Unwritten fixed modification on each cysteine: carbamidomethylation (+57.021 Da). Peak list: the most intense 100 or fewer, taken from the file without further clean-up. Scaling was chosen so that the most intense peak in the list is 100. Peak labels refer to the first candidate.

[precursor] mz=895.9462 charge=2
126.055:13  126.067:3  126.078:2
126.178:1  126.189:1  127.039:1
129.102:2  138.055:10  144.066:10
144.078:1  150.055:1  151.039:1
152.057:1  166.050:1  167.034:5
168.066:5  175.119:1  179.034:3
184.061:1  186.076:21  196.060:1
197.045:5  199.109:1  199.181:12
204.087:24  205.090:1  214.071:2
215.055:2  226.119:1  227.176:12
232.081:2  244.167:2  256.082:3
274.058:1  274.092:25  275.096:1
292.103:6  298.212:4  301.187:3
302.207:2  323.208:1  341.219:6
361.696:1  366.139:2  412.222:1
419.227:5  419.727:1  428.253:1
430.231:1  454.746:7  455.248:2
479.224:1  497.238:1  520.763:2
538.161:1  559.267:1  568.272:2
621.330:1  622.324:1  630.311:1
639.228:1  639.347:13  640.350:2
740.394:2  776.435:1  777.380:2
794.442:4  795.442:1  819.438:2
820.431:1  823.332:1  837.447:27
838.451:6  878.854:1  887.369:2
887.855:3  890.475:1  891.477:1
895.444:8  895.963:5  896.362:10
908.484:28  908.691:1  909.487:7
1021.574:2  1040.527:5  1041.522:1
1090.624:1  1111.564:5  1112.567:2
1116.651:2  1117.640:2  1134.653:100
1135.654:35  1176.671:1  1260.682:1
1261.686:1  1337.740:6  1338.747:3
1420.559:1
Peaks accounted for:
- y_2 +PK, 244.17
- y_3 +P, 341.22
- y_4 +S, 428.25
- y_6 +PN, 639.35
- y_7 +T, 740.39
- y_8 +P, 837.45
- y_8²⁺, 419.23
- y_9 +A, 908.48
- y_9²⁺, 454.75
- y_10 +I, 1021.57
- b_2 +II, 227.18
- b_3 +A, 298.21
- b_8, 794.44
- y_1-H2O, 129.10
- y_3-H2O, 323.21
- y_8-H2O, 819.44
- b_8-H2O, 776.44
- a_2, 199.18
- HexNAc fragment, 138.06
- HexNAc fragment, 144.07
- HexNAc-2H2O, 168.07
- HexNAc-H2O, 186.08
- HexNAc, 204.09
- NeuAc-H2O, 274.09
- NeuAc, 292.10
- HexHexNAc, 366.14
- Y0, 1134.65
- Y1, 1337.74
- int. PT, 199.11
- int. PTPNS, 497.24
- HexNAc iso1, 205.09
- NeuAc-H2O iso1, 275.10
- y_8²⁺ iso1, 419.73
- y_9²⁺ iso1, 455.25
- y_6 iso1, 640.35
- b_8 iso1, 795.44
- y_8 iso1, 838.45
- y_9 iso1, 909.49
- Y0 iso1, 1135.65
- Y1 iso1, 1338.75
Matches:
1. IIAPTPNSPPK + O-linked sugar of composition HexNAc1Hex1NeuAc1 (+656.228 Da) (site open), 0.90

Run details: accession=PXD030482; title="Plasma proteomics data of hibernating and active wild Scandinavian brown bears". Organism of origin: Ursus arctos arctos. The sample: material: blood plasma (EDTA); extract: 50K MWCO filter permeate. The proteins underwent trypsin digestion. The mass spectrometer used was Q Exactive HF, with HCD as the fragmentation method.